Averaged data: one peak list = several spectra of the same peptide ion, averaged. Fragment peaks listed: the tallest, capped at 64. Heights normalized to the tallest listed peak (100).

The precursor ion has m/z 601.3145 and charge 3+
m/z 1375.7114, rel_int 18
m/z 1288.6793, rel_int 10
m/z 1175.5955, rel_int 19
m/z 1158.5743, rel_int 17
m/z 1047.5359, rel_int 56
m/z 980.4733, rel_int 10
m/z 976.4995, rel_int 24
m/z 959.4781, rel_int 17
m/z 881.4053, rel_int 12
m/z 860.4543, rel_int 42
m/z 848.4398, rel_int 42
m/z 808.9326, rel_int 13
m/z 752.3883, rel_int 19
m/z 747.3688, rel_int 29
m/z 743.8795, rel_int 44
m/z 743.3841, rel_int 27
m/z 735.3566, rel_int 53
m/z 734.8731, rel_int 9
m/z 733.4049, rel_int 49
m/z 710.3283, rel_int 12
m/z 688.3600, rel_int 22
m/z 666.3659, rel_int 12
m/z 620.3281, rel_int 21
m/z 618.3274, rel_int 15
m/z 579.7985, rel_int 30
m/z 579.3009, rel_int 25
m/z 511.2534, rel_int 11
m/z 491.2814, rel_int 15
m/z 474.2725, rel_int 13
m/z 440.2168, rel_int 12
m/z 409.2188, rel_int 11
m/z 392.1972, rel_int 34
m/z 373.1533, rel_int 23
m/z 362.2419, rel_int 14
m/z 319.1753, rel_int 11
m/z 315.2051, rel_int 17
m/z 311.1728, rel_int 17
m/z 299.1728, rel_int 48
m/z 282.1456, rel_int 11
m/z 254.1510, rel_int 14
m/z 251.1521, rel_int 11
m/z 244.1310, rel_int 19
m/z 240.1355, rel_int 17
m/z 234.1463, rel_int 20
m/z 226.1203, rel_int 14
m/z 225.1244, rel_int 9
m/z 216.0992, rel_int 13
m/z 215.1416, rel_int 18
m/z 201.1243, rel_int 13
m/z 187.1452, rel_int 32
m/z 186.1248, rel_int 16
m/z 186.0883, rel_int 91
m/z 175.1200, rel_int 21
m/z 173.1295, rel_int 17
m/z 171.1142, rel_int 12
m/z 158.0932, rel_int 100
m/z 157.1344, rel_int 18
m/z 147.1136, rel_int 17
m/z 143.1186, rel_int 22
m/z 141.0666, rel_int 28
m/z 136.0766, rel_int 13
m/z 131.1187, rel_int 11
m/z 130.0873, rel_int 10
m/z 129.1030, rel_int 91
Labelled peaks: y1-H2O at 129.1030 | y1-NH3 at 130.0873 | y1 at 147.1136 | a2 at 158.0932 | int. SL-CO at 173.1295 | b2 at 186.0883 | int. SL at 201.1243 | int. QS at 216.0992 | y2 at 234.1463 | b3-NH3 at 282.1456 | b3 at 299.1728 | y3 at 362.2419 | b4-H2O at 409.2188 | y4 at 491.2814 | y10-H2O++ at 579.3009 | y10-H2O++ iso1 at 579.7985 | y5 at 620.3281 | y12++ at 688.3600 | y6 at 735.3566 | y13-H2O++ at 743.3841 | y13-NH3++ at 743.8795 | y13++ at 752.3883 | y14++ at 808.9326 | y7 at 848.4398 | y8-NH3 at 959.4781 | y8 at 976.4995 | y9 at 1047.5359 | y10-NH3 at 1158.5743 | y10 at 1175.5955 | y11 at 1288.6793 | y12 at 1375.7114
Top candidate: NAIQSLQAQIDEEKSK, 0.99
PTMs: none; Molecular formula: C75H128N22O29; Calculated monoisotopic mass: 1800.9218 Da; Intensity explained: 61%; Backbone bonds with an ion: 14 of 15; Residues whose order the peaks leave open: N1-A2

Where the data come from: Biological source: Escherichia coli. Fragmentation used: HCD.